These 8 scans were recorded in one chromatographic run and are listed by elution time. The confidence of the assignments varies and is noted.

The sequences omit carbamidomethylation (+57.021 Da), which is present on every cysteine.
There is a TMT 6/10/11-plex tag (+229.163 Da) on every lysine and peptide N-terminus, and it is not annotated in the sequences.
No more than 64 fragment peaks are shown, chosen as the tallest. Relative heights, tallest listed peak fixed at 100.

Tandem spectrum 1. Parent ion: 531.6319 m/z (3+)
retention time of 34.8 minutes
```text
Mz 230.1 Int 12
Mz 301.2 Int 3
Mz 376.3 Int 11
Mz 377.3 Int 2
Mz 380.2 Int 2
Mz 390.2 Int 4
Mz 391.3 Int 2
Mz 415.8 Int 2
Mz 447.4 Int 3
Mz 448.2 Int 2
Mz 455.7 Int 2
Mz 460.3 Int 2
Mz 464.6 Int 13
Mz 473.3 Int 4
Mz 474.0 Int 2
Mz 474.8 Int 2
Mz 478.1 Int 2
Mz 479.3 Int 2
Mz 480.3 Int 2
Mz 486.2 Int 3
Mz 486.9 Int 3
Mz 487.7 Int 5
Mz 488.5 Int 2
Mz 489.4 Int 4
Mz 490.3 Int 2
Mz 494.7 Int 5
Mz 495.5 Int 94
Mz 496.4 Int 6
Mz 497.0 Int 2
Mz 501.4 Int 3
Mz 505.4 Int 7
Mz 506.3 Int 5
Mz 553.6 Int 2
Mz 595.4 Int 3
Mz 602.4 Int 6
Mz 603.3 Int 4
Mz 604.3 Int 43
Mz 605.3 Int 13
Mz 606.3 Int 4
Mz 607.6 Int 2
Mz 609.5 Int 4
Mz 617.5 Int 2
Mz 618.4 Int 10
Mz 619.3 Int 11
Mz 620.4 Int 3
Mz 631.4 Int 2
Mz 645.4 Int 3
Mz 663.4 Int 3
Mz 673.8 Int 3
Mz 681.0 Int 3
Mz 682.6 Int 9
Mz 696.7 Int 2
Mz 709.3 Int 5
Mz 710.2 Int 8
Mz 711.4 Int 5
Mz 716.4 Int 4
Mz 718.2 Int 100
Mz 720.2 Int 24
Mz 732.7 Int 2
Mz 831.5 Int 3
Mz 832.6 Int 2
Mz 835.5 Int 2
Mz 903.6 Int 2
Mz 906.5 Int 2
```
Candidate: CVDLTRNEK (confidence 0.75)
Identified fragments: {"y1": 376.3, "y1+i": 377.3, "b1": 390.2, "b2": 489.4, "y6^2": 495.5, "y2": 505.4, "b3": 604.3, "b3+i": 605.3, "y3": 619.3, "y3+i": 620.4}

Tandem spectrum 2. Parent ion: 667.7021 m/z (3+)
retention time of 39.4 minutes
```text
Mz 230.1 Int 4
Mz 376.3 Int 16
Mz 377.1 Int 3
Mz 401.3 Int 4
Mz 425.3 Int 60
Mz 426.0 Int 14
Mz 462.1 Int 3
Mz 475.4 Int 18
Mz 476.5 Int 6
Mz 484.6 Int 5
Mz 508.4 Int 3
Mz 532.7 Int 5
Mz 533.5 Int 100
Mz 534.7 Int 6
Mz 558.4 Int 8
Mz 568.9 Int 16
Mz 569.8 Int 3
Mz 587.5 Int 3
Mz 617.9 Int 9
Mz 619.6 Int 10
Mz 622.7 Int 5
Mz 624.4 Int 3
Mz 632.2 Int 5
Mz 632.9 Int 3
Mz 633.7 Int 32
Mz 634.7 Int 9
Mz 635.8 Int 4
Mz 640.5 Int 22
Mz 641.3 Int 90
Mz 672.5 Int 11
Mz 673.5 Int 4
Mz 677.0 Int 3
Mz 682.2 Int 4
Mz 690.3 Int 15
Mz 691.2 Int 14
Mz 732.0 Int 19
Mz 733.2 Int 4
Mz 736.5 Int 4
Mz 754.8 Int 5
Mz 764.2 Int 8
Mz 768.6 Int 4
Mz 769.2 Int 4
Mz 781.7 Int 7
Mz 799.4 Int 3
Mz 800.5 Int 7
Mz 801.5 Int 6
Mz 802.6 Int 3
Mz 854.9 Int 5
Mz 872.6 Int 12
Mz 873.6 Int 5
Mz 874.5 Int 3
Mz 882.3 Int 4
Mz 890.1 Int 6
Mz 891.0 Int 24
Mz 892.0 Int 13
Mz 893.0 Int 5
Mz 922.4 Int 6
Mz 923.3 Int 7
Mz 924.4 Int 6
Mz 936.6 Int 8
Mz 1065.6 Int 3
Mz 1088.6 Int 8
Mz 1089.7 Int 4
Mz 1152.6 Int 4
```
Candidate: unidentified

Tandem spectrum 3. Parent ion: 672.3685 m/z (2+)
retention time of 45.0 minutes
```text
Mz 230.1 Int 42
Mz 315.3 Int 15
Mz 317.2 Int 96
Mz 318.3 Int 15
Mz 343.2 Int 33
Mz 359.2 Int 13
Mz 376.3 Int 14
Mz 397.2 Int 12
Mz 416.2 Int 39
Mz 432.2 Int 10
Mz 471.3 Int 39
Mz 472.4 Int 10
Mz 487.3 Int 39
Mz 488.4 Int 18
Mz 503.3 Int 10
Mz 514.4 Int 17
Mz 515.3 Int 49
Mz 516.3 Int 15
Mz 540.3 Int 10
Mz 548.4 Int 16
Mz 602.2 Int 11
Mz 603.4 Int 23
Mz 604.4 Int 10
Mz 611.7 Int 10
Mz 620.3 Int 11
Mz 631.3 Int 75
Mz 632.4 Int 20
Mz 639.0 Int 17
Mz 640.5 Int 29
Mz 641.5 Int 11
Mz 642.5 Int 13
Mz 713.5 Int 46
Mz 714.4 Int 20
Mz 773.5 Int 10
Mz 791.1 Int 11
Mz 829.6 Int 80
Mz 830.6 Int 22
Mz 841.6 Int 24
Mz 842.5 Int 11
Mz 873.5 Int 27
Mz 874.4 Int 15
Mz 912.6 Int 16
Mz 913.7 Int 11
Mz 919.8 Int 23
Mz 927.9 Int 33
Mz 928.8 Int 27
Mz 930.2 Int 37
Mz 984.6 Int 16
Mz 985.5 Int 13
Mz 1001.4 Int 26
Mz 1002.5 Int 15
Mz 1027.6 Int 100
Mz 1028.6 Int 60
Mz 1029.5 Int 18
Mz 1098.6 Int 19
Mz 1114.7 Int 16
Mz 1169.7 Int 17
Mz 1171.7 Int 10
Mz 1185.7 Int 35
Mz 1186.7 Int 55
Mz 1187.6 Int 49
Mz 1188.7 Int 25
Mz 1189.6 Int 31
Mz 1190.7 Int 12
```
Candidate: LQCPLADAAR (confidence 0.98)
Mass error: -0.4 ppm
Bonds covered: 8 of 9
Organism: Pelagomonas calceolata
Order not fixed by the main ion series: P4-L5
Identified fragments: {"a1": 315.3, "y3": 317.2, "b1": 343.2, "y4": 432.2, "b2": 471.3, "b2+i": 472.4, "y5": 503.3, "a3": 603.4, "b3": 631.3, "b3+i": 632.4, "y7": 713.5, "y7+i": 714.4, "b5": 841.6, "b5+i": 842.5, "y8": 873.5, "y8+i": 874.4, "b6": 912.6, "b6+i": 913.7, "y9": 1001.4, "y9+i": 1002.5, "b7": 1027.6, "b7+i": 1028.6, "b8": 1098.6, "b9": 1169.7}

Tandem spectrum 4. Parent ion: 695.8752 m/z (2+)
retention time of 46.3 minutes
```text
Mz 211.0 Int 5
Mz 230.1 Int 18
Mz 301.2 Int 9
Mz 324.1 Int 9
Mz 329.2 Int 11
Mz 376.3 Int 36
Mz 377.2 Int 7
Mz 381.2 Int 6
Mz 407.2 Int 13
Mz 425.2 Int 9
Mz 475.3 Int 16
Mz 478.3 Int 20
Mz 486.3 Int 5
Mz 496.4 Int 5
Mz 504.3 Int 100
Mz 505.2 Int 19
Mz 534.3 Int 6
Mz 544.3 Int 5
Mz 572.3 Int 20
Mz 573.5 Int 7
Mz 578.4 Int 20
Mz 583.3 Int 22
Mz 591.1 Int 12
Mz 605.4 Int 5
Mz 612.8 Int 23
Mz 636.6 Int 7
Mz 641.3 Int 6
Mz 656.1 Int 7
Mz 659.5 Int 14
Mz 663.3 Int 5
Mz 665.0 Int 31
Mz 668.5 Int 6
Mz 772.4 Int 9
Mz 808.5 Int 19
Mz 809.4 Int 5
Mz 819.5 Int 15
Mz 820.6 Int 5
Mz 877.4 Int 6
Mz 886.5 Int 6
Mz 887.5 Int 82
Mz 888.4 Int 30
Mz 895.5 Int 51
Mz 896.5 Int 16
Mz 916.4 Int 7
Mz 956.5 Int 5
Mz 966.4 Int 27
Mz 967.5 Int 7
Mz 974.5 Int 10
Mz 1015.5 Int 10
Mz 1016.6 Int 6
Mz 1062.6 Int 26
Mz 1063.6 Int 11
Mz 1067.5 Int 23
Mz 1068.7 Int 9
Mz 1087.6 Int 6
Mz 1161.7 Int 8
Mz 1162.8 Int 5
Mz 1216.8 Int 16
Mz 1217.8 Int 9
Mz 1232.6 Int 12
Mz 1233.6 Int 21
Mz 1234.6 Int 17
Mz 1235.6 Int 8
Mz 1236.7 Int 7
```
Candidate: VGGESLDSLER (confidence 0.85)
Mass error: +4.0 ppm
Bonds covered: 8 of 10
Organism: Pelagomonas calceolata
Order not fixed by the main ion series: G2-E4
Identified fragments: {"a1": 301.2, "b1": 329.2, "b3-H2O": 425.2, "y4-H2O": 486.3, "y4": 504.3, "y4+i": 505.2, "a4": 544.3, "b4": 572.3, "b5-H2O": 641.3, "b5": 659.5, "b6": 772.4, "y7": 819.5, "y7+i": 820.6, "b7": 887.5, "b7+i": 888.4, "b8-H2O": 956.5, "b8": 974.5, "y10": 1062.6, "y10+i": 1063.6, "b9": 1087.6, "b10": 1216.8, "b10+i": 1217.8}

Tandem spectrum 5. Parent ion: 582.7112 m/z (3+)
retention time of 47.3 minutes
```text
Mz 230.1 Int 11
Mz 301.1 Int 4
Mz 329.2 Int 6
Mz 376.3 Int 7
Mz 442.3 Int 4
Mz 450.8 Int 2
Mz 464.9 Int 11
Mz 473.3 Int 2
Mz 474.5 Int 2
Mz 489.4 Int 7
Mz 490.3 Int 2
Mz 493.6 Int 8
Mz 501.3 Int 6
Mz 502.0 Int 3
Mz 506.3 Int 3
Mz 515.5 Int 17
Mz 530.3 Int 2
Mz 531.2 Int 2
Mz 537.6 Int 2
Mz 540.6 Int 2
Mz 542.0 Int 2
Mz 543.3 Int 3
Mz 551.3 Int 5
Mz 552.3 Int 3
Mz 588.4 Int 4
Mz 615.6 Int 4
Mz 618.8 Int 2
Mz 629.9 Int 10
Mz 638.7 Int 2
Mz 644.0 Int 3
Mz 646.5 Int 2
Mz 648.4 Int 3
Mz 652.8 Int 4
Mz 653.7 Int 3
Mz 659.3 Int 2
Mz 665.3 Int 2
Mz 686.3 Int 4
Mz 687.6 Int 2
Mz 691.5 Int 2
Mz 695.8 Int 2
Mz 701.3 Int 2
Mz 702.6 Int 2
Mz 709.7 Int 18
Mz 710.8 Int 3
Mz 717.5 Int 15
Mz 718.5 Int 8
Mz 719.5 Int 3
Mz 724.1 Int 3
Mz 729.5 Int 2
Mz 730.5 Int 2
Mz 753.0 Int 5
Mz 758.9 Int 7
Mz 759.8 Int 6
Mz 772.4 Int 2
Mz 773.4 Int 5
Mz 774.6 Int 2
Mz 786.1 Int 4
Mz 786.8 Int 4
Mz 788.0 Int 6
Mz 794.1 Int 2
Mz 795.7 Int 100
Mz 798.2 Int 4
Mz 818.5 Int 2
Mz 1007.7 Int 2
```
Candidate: VIEKTPMLK (confidence 0.95)
Mass error: +1.4 ppm
Bonds covered: 7 of 8
Organism: Pelagomonas calceolata
Order not fixed by the main ion series: P6-M7
Identified fragments: {"b1": 329.2, "y1": 376.3, "b2": 442.3, "b4^2": 464.9, "y2": 489.4, "y2+i": 490.3, "b5^2": 515.5, "y6^2": 588.4, "y8^2": 709.7, "y4": 717.5, "y4+i": 718.5, "y5": 818.5}

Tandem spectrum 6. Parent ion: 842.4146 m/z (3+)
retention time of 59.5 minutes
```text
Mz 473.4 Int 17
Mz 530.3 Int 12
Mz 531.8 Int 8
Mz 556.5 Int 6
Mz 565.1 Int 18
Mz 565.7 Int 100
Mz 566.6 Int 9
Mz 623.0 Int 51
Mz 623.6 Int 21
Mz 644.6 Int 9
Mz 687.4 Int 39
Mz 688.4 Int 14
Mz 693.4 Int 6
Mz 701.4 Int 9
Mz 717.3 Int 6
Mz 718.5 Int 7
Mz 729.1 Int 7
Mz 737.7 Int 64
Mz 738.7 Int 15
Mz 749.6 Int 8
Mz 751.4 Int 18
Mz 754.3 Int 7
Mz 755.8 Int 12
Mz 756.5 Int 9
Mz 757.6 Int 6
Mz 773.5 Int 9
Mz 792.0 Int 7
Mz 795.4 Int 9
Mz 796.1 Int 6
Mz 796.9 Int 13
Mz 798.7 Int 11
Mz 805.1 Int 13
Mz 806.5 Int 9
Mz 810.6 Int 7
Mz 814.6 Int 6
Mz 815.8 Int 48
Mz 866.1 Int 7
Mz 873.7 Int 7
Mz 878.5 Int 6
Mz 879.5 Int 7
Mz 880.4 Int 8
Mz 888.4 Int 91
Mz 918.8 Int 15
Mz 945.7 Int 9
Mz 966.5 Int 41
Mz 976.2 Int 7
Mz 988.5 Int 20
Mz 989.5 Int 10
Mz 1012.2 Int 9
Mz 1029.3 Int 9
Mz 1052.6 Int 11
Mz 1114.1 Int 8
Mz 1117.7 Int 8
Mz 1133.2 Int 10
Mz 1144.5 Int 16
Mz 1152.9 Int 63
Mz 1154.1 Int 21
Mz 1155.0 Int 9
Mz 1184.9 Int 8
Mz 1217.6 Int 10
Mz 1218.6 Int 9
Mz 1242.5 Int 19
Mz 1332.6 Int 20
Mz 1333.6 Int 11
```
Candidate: GMM(+15.99)ADWDNDDANLLKWR (confidence 0.15); else GM(+15.99)MADWDNDDANLLKWR (confidence 0.10)
Identified fragments under the best match: {"y8^2": 623.0, "y3-NH3": 701.4, "y3": 718.5, "y10^2": 737.7, "b5": 751.4, "y11^2": 795.4, "y4-NH3": 814.6, "y12^2": 888.4, "y13^2": 945.7, "b7": 1052.6}

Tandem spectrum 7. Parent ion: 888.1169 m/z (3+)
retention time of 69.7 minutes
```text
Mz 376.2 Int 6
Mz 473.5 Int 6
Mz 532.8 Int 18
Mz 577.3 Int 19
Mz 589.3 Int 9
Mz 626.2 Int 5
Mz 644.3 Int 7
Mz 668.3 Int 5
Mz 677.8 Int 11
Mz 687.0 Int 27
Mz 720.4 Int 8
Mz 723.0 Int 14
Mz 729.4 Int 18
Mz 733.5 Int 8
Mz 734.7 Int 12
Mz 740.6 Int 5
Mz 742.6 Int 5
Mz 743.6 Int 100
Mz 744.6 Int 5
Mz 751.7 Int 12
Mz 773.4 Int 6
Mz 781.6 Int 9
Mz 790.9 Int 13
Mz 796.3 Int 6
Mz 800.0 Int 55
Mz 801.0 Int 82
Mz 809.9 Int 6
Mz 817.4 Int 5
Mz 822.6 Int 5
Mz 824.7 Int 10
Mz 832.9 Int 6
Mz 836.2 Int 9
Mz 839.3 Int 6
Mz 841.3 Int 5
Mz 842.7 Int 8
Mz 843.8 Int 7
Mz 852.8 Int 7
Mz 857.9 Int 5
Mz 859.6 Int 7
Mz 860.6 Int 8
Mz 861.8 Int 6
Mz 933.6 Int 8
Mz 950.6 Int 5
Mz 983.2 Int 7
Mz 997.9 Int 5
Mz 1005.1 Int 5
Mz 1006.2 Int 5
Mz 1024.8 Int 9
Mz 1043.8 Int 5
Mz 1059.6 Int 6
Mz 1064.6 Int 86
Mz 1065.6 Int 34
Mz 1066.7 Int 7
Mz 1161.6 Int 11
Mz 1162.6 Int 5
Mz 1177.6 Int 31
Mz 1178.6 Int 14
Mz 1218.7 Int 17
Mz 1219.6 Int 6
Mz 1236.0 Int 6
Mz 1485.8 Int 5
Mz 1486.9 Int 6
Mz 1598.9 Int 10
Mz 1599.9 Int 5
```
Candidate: VTFPGEGDEGPGIIPADICFSVR (confidence 0.90)
Mass error: -0.9 ppm
Bonds covered: 9 of 22
Organism: Pelagomonas calceolata
Order not fixed by the main ion series: V1-F3, P4-E6, G7-E9, P11-G12, P15-D17, C19-R23
Identified fragments: {"y9^2": 532.8, "b3": 577.3, "y10^2": 589.3, "y5": 668.3, "b12-H2O^2": 677.8, "b12^2": 687.0, "y13^2": 723.0, "b13-H2O^2": 734.7, "y14-H2O^2": 742.6, "b13^2": 743.6, "y14^2": 751.7, "y6": 781.6, "b14-H2O^2": 790.9, "b14^2": 800.0, "b6": 860.6, "b6+i": 861.8, "y20^2": 1043.8, "y9": 1064.6, "y9+i": 1065.6, "b9": 1161.6, "b9+i": 1162.6, "y10": 1177.6, "y10+i": 1178.6, "b10": 1218.7, "b10+i": 1219.6, "b13": 1485.8, "b14": 1598.9, "b14+i": 1599.9}

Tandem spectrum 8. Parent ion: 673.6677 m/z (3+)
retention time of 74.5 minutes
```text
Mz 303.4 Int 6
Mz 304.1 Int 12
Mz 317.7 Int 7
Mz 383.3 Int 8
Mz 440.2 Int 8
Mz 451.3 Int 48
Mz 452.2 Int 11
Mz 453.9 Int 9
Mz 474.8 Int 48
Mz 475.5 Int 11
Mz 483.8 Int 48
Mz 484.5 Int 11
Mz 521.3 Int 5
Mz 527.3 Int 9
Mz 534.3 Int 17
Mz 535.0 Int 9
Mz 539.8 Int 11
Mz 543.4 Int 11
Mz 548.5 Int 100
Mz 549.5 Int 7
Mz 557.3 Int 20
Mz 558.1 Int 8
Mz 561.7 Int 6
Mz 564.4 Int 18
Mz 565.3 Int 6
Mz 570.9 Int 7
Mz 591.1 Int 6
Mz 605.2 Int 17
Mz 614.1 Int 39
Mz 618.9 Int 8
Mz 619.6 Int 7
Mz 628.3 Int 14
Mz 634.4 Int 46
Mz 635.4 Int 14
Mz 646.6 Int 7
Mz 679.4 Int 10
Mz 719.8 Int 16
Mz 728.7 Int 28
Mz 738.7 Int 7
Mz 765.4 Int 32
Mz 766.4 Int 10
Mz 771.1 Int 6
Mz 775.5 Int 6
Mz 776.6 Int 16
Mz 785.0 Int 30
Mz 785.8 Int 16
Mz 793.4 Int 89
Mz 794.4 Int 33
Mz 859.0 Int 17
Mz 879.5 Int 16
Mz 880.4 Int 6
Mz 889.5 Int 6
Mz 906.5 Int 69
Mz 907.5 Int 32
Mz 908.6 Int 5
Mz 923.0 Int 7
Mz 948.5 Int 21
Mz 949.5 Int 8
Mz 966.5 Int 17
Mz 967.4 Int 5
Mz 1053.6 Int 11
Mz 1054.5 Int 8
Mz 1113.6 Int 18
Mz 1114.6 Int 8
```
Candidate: GM(+15.99)SIMNSFINDIFER (confidence 0.99)
Mass error: +0.4 ppm
Bonds covered: 12 of 14
Order not fixed by the main ion series: G1-S3
Identified fragments: {"y2": 304.1, "b5^2": 383.3, "b6^2": 440.2, "y3": 451.3, "y3+i": 452.2, "y7^2": 453.9, "b7-H2O^2": 474.8, "b7^2": 483.8, "b3": 521.3, "y8^2": 527.3, "b8-H2O^2": 548.5, "b8^2": 557.3, "y4": 564.4, "y4+i": 565.3, "y9^2": 570.9, "b9^2": 614.1, "y10-H2O^2": 618.9, "y10^2": 628.3, "b4": 634.4, "b4+i": 635.4, "y5": 679.4, "b11^2": 728.7, "b5": 765.4, "b5+i": 766.4, "y6-H2O": 775.5, "b12^2": 785.0, "y6": 793.4, "y6+i": 794.4, "b6": 879.5, "b6+i": 880.4, "y7-NH3": 889.5, "y7": 906.5, "y7+i": 907.5, "b14^2": 923.0, "b7-H2O": 948.5, "b7": 966.5, "b7+i": 967.4, "y8": 1053.6, "y8+i": 1054.5, "b8": 1113.6, "b8+i": 1114.6}

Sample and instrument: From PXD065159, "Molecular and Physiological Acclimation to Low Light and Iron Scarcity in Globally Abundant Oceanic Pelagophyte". This sample is of Pelagomonas calceolata origin. Experimental condition: strain: CCMP1756; material: cells; medium: Aquil synthetic seawater; mixed conditions: iron replete, deplete and resupply at high and low light, day and night, plus pooled reference; fraction: 9. Peptides were generated by digestion with trypsin. Recorded with CID fragmentation (instrument: LTQ Orbitrap Velos). Fragment masses are of low resolution, good to about 0.5 m/z.